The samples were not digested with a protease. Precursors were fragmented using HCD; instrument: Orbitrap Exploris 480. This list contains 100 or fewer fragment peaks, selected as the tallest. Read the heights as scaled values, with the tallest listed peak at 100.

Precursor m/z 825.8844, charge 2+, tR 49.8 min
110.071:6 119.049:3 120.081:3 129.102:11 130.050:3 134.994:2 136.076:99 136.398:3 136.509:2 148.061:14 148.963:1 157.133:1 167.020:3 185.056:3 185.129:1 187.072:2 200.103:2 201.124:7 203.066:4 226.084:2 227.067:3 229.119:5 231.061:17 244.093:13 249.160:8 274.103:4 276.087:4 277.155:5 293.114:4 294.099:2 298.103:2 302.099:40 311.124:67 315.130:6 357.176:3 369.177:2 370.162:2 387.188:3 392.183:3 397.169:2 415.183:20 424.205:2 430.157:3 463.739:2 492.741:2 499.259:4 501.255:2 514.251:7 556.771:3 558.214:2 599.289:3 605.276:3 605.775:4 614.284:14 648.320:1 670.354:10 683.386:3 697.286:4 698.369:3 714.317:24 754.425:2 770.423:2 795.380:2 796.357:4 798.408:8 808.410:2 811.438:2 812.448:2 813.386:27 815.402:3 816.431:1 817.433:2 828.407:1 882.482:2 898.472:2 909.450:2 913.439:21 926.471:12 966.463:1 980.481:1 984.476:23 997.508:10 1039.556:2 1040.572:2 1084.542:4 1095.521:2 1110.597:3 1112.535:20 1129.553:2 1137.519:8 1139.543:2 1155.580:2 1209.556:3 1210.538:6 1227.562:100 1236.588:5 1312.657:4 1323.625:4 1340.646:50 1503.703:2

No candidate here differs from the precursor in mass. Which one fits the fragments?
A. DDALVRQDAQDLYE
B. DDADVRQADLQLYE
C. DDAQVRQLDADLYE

Option: A; peptide: DDALVRQDAQDLYE. Ion types: b and y; matched: 20 for A, 9 for B and 15 for C.

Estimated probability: 0.99
Annotation:
| m/z | ion |
|---|---|
| 130.050 | y1-18 |
| 136.076 | immonium Y |
| 148.061 | y1 |
| 157.133 | internal AL-28 |
| 185.129 | internal AL |
| 187.072 | internal DA |
| 200.103 | internal AQ |
| 201.124 | internal DL-28 |
| 203.066 | a2 |
| 229.119 | internal DL |
| 231.061 | b2 |
| 244.093 | internal QD |
| 249.160 | internal LY-28 |
| 274.103 | a3 |
| 277.155 | internal LY |
| 293.114 | y2-18 |
| 302.099 | b3 |
| 311.124 | y2 |
| 315.130 | internal QDA |
| 357.176 | internal QDL |
| 387.188 | a4 |
| 392.183 | internal DLY |
| 397.169 | b4-18 |
| 415.183 | b4 |
| 424.205 | y3 |
| 430.157 | internal DAQD |
| 492.741 | b9^2+ |
| 499.259 | internal VRQD |
| 514.251 | b5 |
| 556.771 | b10^2+ |
| 605.276 | b11-18^2+ |
| 605.775 | b11-17^2+ |
| 614.284 | b11^2+ |
| 670.354 | b6 |
| 798.408 | b7 |
| 913.439 | b8 |
| 966.463 | b9-18 |
| 984.476 | b9 |
| 1084.542 | a10 |
| 1112.535 | b10 |
| 1137.519 | y9 |
| 1209.556 | b11-18 |
| 1210.538 | b11-17 |
| 1227.562 | b11 |
| 1236.588 | y10 |
| 1312.657 | a12 |
| 1323.625 | b12-17 |
| 1340.646 | b12 |
| 1503.703 | b13 |